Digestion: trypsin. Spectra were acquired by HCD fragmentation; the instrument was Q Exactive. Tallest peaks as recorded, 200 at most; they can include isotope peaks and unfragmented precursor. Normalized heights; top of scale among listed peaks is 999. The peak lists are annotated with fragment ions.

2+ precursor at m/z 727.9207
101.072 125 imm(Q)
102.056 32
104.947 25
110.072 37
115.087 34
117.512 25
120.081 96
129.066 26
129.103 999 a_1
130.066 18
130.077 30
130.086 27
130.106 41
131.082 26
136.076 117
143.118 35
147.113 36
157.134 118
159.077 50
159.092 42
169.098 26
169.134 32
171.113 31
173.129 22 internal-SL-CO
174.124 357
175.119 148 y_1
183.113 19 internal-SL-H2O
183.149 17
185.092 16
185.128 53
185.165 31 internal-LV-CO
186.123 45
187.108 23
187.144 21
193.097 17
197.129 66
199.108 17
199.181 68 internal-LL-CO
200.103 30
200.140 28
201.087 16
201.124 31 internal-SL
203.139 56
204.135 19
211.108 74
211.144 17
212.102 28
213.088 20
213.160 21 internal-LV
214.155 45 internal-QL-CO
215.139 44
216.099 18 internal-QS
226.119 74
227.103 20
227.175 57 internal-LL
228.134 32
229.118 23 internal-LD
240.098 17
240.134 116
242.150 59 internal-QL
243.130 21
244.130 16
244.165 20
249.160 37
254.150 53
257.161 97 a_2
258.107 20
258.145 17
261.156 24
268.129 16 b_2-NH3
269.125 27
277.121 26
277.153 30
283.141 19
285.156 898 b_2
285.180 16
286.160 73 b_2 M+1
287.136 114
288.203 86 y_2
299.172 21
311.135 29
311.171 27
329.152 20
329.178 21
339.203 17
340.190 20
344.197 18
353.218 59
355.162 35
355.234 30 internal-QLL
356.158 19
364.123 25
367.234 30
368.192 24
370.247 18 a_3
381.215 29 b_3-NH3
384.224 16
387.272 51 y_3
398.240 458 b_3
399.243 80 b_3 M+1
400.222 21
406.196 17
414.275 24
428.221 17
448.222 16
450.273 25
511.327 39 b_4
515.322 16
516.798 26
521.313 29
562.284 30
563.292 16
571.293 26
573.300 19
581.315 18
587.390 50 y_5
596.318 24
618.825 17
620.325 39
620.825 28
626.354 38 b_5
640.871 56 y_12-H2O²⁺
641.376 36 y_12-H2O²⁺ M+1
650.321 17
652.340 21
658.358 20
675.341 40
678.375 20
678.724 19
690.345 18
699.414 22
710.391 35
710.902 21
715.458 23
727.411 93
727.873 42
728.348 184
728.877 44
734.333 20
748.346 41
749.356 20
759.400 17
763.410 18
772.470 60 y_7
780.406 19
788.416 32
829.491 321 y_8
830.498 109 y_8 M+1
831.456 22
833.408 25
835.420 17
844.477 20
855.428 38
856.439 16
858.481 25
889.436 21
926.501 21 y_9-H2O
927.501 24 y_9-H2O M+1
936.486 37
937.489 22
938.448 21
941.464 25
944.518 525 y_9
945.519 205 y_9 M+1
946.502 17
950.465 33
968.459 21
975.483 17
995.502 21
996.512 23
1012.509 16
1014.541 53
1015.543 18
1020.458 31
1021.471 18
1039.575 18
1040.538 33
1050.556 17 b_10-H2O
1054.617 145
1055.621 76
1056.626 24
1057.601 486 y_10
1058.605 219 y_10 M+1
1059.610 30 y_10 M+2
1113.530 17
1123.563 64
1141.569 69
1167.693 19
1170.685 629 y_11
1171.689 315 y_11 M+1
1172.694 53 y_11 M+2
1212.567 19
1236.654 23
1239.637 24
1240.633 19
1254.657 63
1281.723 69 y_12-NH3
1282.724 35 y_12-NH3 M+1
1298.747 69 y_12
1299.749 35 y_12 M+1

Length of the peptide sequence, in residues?
It has 13 residues.

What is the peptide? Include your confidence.
  [Carbamidomethyl]-VQLLDGGQSLVLR (85%)
  another sequence or form (15%)

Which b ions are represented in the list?
b2, b3, b4 and b5.

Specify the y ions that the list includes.
y1, y2, y3, y5, y7, y8, y9, y10, y11 and y12.